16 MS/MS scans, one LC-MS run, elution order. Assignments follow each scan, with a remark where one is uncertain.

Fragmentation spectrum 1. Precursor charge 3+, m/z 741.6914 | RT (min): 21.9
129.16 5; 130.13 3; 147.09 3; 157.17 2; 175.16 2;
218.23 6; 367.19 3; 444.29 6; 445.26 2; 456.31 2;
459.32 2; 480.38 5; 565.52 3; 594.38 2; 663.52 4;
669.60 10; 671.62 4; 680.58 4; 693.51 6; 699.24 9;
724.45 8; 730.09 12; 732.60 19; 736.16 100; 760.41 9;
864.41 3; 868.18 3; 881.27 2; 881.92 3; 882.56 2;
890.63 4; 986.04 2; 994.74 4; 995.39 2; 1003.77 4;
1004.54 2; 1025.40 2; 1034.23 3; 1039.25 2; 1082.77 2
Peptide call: RPYEVDGRRDDAYWPEAK
Certainty: 90%
Marked peaks: 736.16 [precursor-18^3] | 732.60 [y12^2] | 669.60 [b16^3] | 760.41 [b6] | 218.23 [y2] | 444.29 [y4] | 680.58 [b11^2] | 1003.77 [b16^2] | 890.63 [b14^2] | 1034.23 [y17^2] | 147.09 [y1] | 565.52 [b9^2] | 864.41 [y7] | 1039.25 [b17^2] | 445.26 [y4 isotope]

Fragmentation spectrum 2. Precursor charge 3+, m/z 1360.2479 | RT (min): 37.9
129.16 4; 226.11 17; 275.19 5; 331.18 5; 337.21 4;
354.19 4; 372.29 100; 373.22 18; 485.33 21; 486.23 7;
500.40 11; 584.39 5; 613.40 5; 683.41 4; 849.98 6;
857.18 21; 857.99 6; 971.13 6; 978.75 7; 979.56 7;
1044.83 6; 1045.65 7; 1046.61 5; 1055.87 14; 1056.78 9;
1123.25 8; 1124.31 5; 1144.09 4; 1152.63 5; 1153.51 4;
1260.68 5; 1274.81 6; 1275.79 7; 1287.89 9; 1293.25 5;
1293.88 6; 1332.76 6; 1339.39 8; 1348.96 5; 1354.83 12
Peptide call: KMAPPPKEVEEDSEDEEM[+15.9949]SEDEDDSSGEEEVVIPQK
Certainty: 70%
Alternatives: KM[+15.9949]APPPKEVEEDSEDEEMSEDEDDSSGEEEVVIPQK (20%)
Localization is not certain.
Marked peaks, assuming the first: 372.29 [y3] | 485.33 [y4] | 373.22 [y3 isotope] | 486.23 [y4 isotope] | 978.75 [b9] | 1274.81 [b22^2] | 1044.83 [b18^2] | 971.13 [b17^2] | 1152.63 [b20^2] | 275.19 [y2] | 331.18 [b3] | 584.39 [y5] | 129.16 [y1-18] | 354.19 [y3-18] | 683.41 [y6]

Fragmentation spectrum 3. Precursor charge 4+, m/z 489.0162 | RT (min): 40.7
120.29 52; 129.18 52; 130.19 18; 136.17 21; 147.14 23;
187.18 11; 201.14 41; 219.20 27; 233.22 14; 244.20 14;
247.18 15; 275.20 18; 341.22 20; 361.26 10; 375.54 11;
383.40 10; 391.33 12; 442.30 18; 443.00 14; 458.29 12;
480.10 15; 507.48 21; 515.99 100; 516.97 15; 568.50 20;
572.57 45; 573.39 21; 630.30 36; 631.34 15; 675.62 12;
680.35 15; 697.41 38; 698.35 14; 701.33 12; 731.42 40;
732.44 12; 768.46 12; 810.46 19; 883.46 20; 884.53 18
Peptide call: DLKPENLLFDENHKLK
Certainty: 90%
Marked peaks: 515.99 [y8^2] | 129.18 [y1-18] | 120.29 [F immonium] | 572.57 [y9^2] | 201.14 [a2] | 697.41 [b6] | 147.14 [y1] | 883.46 [y7] | 810.46 [b7] | 442.30 [y7^2] | 680.35 [b6-17] | 698.35 [b6 isotope] | 768.46 [y6]

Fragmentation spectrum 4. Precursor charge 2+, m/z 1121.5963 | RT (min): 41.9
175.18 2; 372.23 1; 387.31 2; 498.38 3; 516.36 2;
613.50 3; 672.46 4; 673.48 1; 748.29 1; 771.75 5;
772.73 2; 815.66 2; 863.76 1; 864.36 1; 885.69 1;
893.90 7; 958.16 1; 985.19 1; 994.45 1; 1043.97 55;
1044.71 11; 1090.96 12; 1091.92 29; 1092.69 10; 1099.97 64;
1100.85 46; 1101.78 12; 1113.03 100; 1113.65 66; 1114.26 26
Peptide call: ILTERGYSFTTTAEREIVR
Certainty: 90%
Marked peaks: 1113.03 [precursor-18^2] | 672.46 [y5] | 613.50 [b5] | 498.38 [y4-18] | 516.36 [y4] | 175.18 [y1] | 387.31 [y3] | 673.48 [y5 isotope]

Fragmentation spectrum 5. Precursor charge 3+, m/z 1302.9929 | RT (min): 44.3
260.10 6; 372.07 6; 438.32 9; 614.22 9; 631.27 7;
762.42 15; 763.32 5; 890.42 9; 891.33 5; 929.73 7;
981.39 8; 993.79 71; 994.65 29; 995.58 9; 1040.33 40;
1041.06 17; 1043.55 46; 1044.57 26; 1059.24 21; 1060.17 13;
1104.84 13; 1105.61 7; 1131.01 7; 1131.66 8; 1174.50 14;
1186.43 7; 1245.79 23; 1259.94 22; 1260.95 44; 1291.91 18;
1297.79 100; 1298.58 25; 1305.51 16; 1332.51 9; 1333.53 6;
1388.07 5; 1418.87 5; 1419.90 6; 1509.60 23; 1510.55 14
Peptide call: MQQENMKPQEQLTLEPYERDHAVVVGVYRPPPK
Certainty: 90%
Marked peaks: 1043.55 [y27-18^3] | 1040.33 [y18^2] | 1509.60 [y26^2] | 762.42 [b6] | 1104.84 [y19^2] | 1332.51 [y23^2] | 890.42 [b7] | 438.32 [y4] | 614.22 [b5-17] | 631.27 [b5] | 1131.01 [y29^3] | 1419.90 [y13 isotope] | 260.10 [b2] | 763.32 [b6 isotope] | 1418.87 [y13] | 891.33 [b7 isotope]

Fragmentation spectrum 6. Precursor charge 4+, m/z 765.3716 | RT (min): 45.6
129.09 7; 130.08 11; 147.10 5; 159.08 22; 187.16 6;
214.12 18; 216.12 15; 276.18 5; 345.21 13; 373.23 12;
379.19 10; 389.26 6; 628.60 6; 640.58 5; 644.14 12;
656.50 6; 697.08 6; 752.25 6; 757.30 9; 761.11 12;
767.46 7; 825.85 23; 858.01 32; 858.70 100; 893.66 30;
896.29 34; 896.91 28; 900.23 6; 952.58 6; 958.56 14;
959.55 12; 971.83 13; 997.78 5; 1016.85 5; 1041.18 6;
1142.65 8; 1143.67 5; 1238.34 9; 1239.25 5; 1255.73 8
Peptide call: WWNPPQEKTIEEQLDEEHLESHRK
Certainty: 90%
Marked peaks: 896.29 [y22^3] | 858.01 [y21^3] | 825.85 [y13^2 or y20^3] | 159.08 [W immonium] | 958.56 [y23^3] | 345.21 [a2] | 971.83 [b23^3] | 373.23 [b2] | 130.08 [y1-17] | 1238.34 [y20^2] | 129.09 [y1-18] | 697.08 [y11^2] | 656.50 [y5] | 187.16 [b2^2] | 147.10 [y1]

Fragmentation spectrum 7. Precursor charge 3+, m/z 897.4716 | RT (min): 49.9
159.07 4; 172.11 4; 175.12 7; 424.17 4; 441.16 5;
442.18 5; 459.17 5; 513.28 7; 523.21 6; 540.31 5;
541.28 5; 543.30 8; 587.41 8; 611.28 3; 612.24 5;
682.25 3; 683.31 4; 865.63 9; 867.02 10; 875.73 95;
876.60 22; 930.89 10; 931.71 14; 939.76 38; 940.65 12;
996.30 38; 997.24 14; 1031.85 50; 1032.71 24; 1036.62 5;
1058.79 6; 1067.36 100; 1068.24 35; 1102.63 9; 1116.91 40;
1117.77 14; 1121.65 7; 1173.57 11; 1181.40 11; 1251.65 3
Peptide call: GTGNEVAALQPPLVQLHEGSPYTRR
Certainty: 90%
Marked peaks: 1067.36 [y19^2] | 875.73 [y15^2] | 1031.85 [y18^2] | 1116.91 [y20^2] | 996.30 [y17^2] | 939.76 [y16^2] | 1181.40 [y21^2] | 930.89 [y16-18^2 or y16-17^2] | 1102.63 [y9] | 175.12 [y1] | 442.18 [b5-17] | 541.28 [b6-17] | 459.17 [b5] | 441.16 [b5-18] | 612.24 [b7-17] | 540.31 [b6-18] | 159.07 [b2] | 683.31 [b8-17] | 611.28 [b7-18]

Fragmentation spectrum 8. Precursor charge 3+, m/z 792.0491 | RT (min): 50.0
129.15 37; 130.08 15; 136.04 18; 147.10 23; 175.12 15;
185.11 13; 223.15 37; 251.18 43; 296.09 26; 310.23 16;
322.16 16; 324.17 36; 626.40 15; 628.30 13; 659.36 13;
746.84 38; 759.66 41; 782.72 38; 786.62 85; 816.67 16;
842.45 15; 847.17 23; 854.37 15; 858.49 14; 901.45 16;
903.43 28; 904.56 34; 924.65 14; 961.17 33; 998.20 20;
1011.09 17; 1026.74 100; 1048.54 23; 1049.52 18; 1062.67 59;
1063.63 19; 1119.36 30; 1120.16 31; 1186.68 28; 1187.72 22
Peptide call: HLFETDVQNNKFIEYGEYK
Certainty: 99%
Marked peaks: 1062.67 [y17^2] | 251.18 [b2] | 746.84 [y18^3] | 129.15 [y1-18] | 223.15 [a2] | 1119.36 [y18^2] | 147.10 [y1] | 1048.54 [y8] | 1049.52 [y8 isotope] | 136.04 [Y immonium] | 901.45 [y7] | 816.67 [y13^2] | 310.23 [y2] | 842.45 [b7] | 924.65 [y15^2] | 858.49 [b14^2] | 659.36 [y5] | 628.30 [b5]

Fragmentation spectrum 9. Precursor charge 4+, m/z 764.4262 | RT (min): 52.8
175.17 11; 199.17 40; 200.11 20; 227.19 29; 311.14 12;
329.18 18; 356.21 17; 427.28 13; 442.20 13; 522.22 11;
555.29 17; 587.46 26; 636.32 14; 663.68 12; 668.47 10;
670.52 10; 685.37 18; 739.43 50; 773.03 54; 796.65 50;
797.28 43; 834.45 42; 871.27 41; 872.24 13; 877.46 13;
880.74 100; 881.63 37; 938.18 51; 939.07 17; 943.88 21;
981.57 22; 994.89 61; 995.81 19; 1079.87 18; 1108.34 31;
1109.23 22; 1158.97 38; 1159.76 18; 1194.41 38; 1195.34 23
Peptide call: LLEAQIATGGIIDPVHSHRVPVDVAYKR
Certainty: 99%
Marked peaks: 880.74 [y15^2] | 994.89 [y17^2] | 773.03 [y21^3] | 938.18 [y16^2] | 796.65 [y22^3] | 739.43 [b7] | 834.45 [y23^3] | 199.17 [a2] | 1194.41 [y22^2] | 1158.97 [y21^2] | 1108.34 [y20^2] | 227.19 [b2] | 587.46 [y15^3] | 981.57 [y27^3] | 943.88 [y26^3] | 1079.87 [y19^2] | 555.29 [b5] | 356.21 [b3] | 636.32 [y5] | 427.28 [b4] | 663.68 [y17^3] | 175.17 [y1] | 668.47 [b6] | 670.52 [y11^2 or b19^3]

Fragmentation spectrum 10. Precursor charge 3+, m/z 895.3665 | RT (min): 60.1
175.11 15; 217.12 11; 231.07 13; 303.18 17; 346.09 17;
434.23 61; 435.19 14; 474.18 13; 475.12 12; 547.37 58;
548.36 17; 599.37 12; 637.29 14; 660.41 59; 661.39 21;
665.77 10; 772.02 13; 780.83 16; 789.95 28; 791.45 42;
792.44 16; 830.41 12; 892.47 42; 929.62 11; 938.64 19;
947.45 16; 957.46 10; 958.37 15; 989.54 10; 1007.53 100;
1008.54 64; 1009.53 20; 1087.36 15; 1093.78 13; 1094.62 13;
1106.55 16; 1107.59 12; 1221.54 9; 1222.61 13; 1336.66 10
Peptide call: QKDEDDDEEEDDDVDTMLIMQR
Certainty: 99%
Marked peaks: 1007.53 [y8] | 1008.54 [y8 isotope] | 434.23 [y3] | 660.41 [y5] | 547.37 [y4] | 791.45 [y6] | 892.47 [y7] | 789.95 [b13^2] | 661.39 [y5 isotope] | 303.18 [y2] | 548.36 [y4 isotope] | 780.83 [b13-18^2] | 1106.55 [y9] | 947.45 [b16^2] | 792.44 [y6 isotope] | 175.11 [y1] | 1087.36 [b9-17] | 958.37 [b8-17] | 435.19 [y3 isotope] | 1107.59 [y9 isotope] | 830.41 [b14-18^2] | 665.77 [b11-18^2] | 989.54 [y8-18] | 1336.66 [y11] | 1221.54 [y10]

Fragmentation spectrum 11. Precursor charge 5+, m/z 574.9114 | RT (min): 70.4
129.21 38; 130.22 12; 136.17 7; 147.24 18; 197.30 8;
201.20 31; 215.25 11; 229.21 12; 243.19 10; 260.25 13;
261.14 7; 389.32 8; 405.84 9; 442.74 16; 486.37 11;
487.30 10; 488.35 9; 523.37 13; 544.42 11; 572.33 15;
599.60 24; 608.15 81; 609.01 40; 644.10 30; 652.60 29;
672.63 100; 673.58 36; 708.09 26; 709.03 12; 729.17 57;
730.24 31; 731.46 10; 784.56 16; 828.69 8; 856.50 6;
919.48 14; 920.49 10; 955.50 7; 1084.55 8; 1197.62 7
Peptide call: QLEDQLQQKSKEISQFVNKPNLQK
Certainty: 75%
Marked peaks: 129.21 [y1-18] | 599.60 [y5] | 147.24 [y1] | 544.42 [y9^2] | 486.37 [b4] | 955.50 [a8] | 1197.62 [y10-18]

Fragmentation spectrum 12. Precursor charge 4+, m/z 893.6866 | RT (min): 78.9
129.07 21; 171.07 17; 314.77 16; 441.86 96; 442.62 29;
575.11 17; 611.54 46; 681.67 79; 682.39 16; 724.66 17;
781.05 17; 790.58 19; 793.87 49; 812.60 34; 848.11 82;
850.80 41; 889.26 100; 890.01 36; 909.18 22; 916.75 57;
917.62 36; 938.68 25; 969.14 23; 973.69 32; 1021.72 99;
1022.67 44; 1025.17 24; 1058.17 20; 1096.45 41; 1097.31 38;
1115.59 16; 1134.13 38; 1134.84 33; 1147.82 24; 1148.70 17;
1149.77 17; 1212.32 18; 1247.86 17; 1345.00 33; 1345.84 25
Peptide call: AVIDLNNRWFNGQPIHAELSPVTDFREACCR
Certainty: 90%
Marked peaks: 889.26 [precursor-18^4] | 1134.84 [y29^3] | 1345.00 [b24^2] | 973.69 [y17^2 or b17^2] | 938.68 [b16^2] | 171.07 [b2] | 682.39 [y18^3]

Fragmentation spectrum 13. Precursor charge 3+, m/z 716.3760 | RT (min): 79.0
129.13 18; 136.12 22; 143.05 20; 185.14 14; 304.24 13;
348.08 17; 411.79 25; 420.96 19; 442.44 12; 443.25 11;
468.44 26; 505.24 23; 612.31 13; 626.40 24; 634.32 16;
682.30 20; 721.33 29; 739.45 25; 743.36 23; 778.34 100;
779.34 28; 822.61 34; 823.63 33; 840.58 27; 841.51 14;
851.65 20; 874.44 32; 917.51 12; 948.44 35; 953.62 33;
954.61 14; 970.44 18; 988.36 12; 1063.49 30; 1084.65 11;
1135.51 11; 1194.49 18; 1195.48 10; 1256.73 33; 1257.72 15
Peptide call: RVVASLLTLMDGIGSEGSEGR
Certainty: 99%
Marked peaks: 778.34 [y8] | 948.44 [y10] | 953.62 [b9] | 1256.73 [b12] | 874.44 [y9-17] | 1063.49 [y11] | 721.33 [y7] | 779.34 [y8 isotope] | 840.58 [b8] | 739.45 [b7] | 626.40 [b6] | 505.24 [y5] | 420.96 [b8^2] | 1194.49 [y12] | 129.13 [a1] | 634.32 [y6] | 1257.72 [b12 isotope] | 954.61 [b9 isotope] | 841.51 [b8 isotope] | 1084.65 [b10] | 1195.48 [y12 isotope]

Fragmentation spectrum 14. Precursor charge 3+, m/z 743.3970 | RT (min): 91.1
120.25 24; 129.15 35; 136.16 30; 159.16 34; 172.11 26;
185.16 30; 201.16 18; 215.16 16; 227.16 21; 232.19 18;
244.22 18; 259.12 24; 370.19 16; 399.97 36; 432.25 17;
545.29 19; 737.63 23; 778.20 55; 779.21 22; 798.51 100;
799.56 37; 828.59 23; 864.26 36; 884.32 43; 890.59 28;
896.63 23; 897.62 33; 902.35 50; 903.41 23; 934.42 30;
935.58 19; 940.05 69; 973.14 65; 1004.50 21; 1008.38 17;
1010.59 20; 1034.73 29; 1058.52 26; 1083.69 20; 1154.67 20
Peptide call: QDTVETPVGFAWVPLLKDGR
Certainty: 90%
Marked peaks: 798.51 [y7] | 778.20 [y14^2] | 799.56 [y7 isotope] | 399.97 [y7^2] | 159.16 [W immonium] | 897.62 [y8] | 120.25 [F immonium] | 737.63 [precursor-18^3] | 828.59 [y15^2] | 227.16 [b2-17] | 1154.67 [y10] | 1083.69 [y9] | 545.29 [a5] | 244.22 [b2] | 232.19 [y2] | 215.16 [y2-17]

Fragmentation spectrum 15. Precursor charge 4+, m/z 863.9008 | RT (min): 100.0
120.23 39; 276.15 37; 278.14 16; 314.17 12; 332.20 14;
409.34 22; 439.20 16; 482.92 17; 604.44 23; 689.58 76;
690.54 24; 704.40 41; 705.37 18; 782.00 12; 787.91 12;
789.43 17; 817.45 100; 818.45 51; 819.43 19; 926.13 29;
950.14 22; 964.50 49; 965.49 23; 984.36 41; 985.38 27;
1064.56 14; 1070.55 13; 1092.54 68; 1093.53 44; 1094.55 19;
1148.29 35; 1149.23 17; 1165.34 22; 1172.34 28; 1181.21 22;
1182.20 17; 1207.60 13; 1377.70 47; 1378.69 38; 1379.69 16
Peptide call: FRCPEALFQP[+15.9949]SFLGM[+15.9949]ESCGIHETTFNSIMK
Certainty: 70%
Alternatives: FRCPEALFQPSFLGM[+15.9949]ESCGIHETTFNSIM[+15.9949]K (20%)
Localization is not certain.
Marked peaks, assuming the first: 817.45 [b7] | 689.58 [y12^2] | 1092.54 [b9] | 818.45 [b7 isotope] | 964.50 [b8] | 1377.70 [y12] | 1093.53 [b9 isotope] | 704.40 [b6] | 120.23 [F immonium] | 1378.69 [y12 isotope] | 276.15 [a2] | 604.44 [y10^2] | 965.49 [b8 isotope] | 409.34 [b7^2] | 1181.21 [y21^2] | 705.37 [b6 isotope] | 482.92 [b8^2] | 278.14 [y2] | 1064.56 [a9] | 1207.60 [y10] | 1070.55 [y9] | 787.91 [y21^3]

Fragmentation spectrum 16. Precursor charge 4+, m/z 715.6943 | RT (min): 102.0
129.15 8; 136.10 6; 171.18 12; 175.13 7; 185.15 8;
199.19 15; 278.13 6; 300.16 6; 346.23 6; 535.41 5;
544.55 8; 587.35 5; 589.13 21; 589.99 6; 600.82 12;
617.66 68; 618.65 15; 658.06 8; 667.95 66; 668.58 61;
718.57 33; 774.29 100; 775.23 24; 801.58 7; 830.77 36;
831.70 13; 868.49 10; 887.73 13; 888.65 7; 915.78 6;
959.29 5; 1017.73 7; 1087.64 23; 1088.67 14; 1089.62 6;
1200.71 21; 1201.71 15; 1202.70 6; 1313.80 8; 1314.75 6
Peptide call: VVFLKQLDSGLLLVTGPLVINRVPLR
Certainty: 99%
Marked peaks: 774.29 [y14^2] | 617.66 [y11^2] | 667.95 [y12^2] | 830.77 [y15^2] | 1087.64 [b10] | 589.13 [y10^2] | 1200.71 [b11] | 199.19 [b2] | 1201.71 [b11 isotope] | 1088.67 [b10 isotope] | 171.18 [a2] | 600.82 [b11^2] | 1313.80 [b12] | 544.55 [b10^2] | 175.13 [y1] | 801.58 [y22^3] | 346.23 [b3] | 915.78 [y17^2] | 1314.75 [b12 isotope] | 959.29 [y18^2] | 587.35 [b5]

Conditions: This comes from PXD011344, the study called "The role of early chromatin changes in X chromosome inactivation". The biological source of the sample is Mus musculus. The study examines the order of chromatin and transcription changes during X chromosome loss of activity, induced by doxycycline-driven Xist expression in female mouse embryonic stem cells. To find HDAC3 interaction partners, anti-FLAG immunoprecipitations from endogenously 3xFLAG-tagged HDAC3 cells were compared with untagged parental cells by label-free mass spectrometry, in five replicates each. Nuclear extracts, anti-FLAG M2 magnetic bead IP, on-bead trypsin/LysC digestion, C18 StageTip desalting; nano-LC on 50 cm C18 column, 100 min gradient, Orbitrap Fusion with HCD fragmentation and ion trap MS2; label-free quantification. Conditions of this sample: strain: TX1072 female embryonic stem cell line or derived clone; material: embryonic stem cell nuclear extract; extract: anti-FLAG immunoprecipitation, on-bead digest. The protease used was trypsin. The fragmentation method was HCD, and the measurements were made on Orbitrap Fusion. Fragment masses are of low resolution, good to about 0.5 m/z.